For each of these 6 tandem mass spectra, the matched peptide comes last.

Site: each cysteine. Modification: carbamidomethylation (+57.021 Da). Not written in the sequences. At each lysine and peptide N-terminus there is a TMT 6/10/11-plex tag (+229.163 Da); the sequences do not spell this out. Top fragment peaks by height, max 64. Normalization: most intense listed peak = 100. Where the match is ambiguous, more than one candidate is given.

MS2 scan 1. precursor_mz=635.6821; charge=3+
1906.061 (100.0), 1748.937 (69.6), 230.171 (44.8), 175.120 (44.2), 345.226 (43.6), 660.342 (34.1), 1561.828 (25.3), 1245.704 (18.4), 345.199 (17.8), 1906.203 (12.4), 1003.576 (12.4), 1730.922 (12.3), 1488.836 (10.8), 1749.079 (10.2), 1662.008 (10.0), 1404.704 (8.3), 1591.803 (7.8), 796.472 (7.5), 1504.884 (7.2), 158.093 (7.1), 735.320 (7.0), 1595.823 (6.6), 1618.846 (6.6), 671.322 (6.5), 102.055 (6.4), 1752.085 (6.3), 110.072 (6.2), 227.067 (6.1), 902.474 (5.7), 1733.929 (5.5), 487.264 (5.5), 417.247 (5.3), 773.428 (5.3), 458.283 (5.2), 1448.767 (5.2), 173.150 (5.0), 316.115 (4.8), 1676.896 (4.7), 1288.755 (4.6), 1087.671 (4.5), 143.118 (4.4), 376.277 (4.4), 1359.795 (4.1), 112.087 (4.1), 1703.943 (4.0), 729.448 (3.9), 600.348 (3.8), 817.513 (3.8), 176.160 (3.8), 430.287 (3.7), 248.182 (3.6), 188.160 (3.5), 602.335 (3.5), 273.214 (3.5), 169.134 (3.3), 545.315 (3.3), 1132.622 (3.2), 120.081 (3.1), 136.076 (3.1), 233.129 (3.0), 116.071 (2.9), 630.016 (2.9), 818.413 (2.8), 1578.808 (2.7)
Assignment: DISDIEGEKDGIR (prob. 99%)
Modifications: only the fixed ones | Mass error: -0.6 ppm | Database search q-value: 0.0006
Explained peaks:
ion	m/z
immonium E	102.06
immonium R-NH3	112.09
y1-NH3	158.09
y1	175.12
cleaved tag	230.17
int(EGE)	316.12
b1	345.20
y3	345.23
a2	430.29
b2	458.28
b3	545.32
int(EKD)	602.34
b4	660.34
b5	773.43
y5	817.51
b6	902.47
y7	1003.58
y8	1132.62
y9	1245.70
b12	1730.92

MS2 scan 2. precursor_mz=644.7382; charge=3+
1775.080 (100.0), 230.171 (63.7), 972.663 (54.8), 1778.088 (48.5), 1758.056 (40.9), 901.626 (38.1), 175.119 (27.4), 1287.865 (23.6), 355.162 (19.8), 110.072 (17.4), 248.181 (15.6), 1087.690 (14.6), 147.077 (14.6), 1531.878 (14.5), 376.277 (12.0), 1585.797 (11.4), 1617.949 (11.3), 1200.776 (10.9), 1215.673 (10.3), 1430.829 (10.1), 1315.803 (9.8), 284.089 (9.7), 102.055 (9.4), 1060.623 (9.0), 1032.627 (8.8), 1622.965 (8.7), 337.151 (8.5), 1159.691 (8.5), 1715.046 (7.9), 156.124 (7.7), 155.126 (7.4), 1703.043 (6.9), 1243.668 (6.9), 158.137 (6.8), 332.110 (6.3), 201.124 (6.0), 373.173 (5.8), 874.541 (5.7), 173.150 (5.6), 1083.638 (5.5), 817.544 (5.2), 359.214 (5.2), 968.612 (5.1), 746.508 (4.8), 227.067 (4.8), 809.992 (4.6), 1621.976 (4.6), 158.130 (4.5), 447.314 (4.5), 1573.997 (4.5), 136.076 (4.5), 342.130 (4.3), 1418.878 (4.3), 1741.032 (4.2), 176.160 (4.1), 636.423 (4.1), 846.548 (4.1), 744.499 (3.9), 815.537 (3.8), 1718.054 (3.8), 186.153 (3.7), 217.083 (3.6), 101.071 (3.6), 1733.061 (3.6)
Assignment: EKGTWVQLKR (prob. 90%)
Modifications: only the fixed ones | Mass error: +0.1 ppm | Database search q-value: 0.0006
Explained peaks:
ion	m/z
immonium Q	101.07
immonium E	102.06
y1	175.12
cleaved tag	230.17
b1	359.21
a4	846.55
b4	874.54
a5	1032.63
b5	1060.62
b6	1159.69
y9	1574.00

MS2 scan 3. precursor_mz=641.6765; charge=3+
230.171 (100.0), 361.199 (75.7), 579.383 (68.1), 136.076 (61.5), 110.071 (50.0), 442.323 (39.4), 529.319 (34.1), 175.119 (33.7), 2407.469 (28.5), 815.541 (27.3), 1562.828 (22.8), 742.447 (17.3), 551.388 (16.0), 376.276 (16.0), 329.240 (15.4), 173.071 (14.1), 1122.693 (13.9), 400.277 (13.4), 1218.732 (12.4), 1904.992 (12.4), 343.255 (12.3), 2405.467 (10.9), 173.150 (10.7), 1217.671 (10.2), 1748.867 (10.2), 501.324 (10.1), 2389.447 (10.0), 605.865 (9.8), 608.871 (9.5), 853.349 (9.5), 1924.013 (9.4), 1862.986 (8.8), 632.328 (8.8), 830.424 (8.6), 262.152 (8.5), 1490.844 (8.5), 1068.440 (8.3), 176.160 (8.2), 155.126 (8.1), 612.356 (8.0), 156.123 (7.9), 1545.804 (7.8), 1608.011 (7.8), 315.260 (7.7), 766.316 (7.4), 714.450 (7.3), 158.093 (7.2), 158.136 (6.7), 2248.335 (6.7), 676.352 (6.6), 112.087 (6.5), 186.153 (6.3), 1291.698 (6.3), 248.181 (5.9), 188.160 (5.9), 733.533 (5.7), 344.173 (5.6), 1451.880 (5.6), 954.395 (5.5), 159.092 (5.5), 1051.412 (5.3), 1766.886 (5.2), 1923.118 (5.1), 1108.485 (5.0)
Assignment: KLDEMTDRDWR (prob. 90%)
Modifications: only the fixed ones | Mass error: -0.5 ppm | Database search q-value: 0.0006
Explained peaks:
ion	m/z
immonium R-NH3	112.09
y1-NH3	158.09
immonium W	159.09
y1	175.12
cleaved tag	230.17
y2-NH3	344.17
y2	361.20
y4	632.33
b3	815.54
y8	1108.49
b7	1291.70
b9-NH3	1545.80
b9	1562.83

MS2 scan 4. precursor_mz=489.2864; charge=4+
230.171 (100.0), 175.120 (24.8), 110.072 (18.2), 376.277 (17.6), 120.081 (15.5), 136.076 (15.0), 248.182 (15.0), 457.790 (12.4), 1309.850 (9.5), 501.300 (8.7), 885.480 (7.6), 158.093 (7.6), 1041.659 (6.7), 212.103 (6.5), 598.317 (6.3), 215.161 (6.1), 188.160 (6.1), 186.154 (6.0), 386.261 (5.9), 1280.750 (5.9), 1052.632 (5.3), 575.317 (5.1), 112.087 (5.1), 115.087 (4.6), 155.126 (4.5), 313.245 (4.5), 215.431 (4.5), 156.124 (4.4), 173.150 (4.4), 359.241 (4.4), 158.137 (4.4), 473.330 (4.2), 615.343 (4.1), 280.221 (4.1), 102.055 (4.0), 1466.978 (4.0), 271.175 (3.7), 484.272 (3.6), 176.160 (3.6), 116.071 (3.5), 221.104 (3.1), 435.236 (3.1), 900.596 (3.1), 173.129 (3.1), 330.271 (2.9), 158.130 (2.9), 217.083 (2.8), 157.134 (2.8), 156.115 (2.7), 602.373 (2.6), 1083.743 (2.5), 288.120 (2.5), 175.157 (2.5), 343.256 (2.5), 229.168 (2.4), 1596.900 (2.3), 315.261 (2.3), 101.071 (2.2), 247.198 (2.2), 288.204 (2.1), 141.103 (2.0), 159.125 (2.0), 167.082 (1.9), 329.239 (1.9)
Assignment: RDNPKPNVSEALR (prob. 99%)
Modifications: only the fixed ones | Mass error: +0.2 ppm | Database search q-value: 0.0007
Explained peaks:
ion	m/z
immonium E	102.06
immonium R-NH3	112.09
y1-NH3	158.09
y1	175.12
cleaved tag	230.17
y2-NH3	271.18
y2	288.20
y3	359.24
b2-NH3	484.27
b2	501.30
y5	575.32
b3-NH3	598.32
b3	615.34
y8	885.48
b5-NH3	1052.63
b7	1280.75

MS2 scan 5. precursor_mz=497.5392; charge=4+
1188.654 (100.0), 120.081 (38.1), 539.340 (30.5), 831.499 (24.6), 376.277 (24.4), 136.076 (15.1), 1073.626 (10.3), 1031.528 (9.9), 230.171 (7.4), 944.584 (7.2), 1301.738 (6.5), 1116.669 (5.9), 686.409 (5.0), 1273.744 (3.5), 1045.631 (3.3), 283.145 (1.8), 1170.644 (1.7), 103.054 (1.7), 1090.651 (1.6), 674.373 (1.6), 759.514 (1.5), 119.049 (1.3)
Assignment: EKDLEDLFYK (prob. 99%)
Modifications: only the fixed ones | Mass error: -0.3 ppm | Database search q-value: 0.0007
Explained peaks:
ion	m/z
immonium F	120.08
immonium Y	136.08
cleaved tag	230.17
y1	376.28
y2	539.34
y3	686.41
b3	831.50
b4	944.58
a5	1045.63
b5	1073.63
b6-H2O	1170.64
b6	1188.65
a7	1273.74
b7	1301.74

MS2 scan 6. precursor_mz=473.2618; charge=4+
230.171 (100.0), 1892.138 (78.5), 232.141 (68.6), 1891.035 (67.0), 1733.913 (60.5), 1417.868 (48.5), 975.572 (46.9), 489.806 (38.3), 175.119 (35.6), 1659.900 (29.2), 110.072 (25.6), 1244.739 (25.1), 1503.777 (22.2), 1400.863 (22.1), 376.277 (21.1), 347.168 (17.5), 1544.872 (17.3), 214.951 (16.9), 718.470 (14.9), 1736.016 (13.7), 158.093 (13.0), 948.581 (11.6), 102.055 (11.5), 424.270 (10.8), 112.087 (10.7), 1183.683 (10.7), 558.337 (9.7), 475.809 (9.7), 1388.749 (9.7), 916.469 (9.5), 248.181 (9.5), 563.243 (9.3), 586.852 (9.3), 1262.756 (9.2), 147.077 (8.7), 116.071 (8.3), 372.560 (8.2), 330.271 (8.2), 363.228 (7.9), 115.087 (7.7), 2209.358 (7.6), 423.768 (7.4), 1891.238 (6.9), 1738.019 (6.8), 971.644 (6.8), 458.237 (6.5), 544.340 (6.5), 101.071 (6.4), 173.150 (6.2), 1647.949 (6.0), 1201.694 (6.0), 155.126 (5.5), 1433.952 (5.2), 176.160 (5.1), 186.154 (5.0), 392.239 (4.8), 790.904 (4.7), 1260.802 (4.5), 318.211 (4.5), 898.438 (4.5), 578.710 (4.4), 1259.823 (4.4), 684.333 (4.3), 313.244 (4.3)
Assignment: MKQEPVRTDDGR (prob. 99%)
Modifications: only the fixed ones | Mass error: -0.7 ppm | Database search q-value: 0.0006
Explained peaks:
ion	m/z
immonium Q	101.07
immonium E	102.06
immonium R-NH3	112.09
y1-NH3	158.09
y1	175.12
cleaved tag	230.17
y2	232.14
y3	347.17
b3(2+)	423.77
y8(2+)	458.24
y5	563.24
int(PVRTDD)	684.33
b2	718.47
y8-NH3	898.44
b4	975.57

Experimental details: Sample: Homo sapiens. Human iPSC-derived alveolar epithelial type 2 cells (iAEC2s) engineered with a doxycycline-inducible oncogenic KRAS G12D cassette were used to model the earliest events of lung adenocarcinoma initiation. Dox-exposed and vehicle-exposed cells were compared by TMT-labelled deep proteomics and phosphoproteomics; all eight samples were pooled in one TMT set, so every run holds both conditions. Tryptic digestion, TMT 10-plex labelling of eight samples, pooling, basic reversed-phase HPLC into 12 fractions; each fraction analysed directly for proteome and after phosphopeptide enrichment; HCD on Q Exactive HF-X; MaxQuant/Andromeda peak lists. enzyme=trypsin. Mass spectrometer used: Q Exactive HF-X. Fragments with a clear isotope pattern were recalculated as singly charged ions.